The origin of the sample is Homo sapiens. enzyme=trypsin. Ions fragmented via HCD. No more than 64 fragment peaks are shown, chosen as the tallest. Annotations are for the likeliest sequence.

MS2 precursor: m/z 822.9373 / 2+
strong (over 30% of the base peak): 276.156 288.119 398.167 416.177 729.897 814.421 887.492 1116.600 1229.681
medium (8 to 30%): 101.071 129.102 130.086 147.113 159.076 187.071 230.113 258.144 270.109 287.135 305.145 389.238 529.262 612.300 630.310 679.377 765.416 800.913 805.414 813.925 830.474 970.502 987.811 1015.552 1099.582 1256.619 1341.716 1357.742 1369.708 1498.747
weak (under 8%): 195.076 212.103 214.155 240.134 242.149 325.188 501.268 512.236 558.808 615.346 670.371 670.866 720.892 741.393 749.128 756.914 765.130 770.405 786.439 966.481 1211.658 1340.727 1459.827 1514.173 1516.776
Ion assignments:
- 147.11: y1
- 276.16: y2
- 389.24: y3
- 830.47: y7
- 887.49: y8
- 1015.55: y9
- 1116.60: y10
- 558.81: y10++
- 1229.68: y11
- 615.35: y11++
- 1357.74: y12
- 679.38: y12++
- 729.90: y13++
- 765.42: y14++
- 187.07: b2
- 288.12: b3
- 416.18: b4
- 529.26: b5
- 630.31: b6
- 1256.62: b12
- 1369.71: b13
- 1498.75: b14
- 129.10: y1-H2O
- 130.09: y1-NH3
- 258.14: y2-H2O
- 1099.58: y10-NH3
- 1340.73: y12-NH3
- 670.37: y12-H2O++
- 670.87: y12-NH3++
- 720.89: y13-H2O++
- 270.11: b3-H2O
- 398.17: b4-H2O
- 512.24: b5-NH3
- 612.30: b6-H2O
- 159.08: a2
- 501.27: a5
- 1341.72: a13
- 813.93: parent-H2O++
- 814.42: parent-NH3++
- 212.10: int. TQ-H2O
- 214.16: int. QI-CO
- 230.11: int. TQ
- 242.15: int. QI
- 287.14: int. TQG
- 101.07: Imm-Q
Peptide call: DATQITQGPRSTIEK [90%]
Modified residues: none
Formula: C68H117N21O26
Theoretical neutral mass: 1643.8479 Da
Error: +7.4 ppm
Intensity explained: 88%
Bond coverage: 11 of 14
From protein: Neural cell adhesion molecule L1 (L1CAM, P32004)
Location: 516-530
Taxon: Homo sapiens
Residues whose order the peaks leave open: P9-T12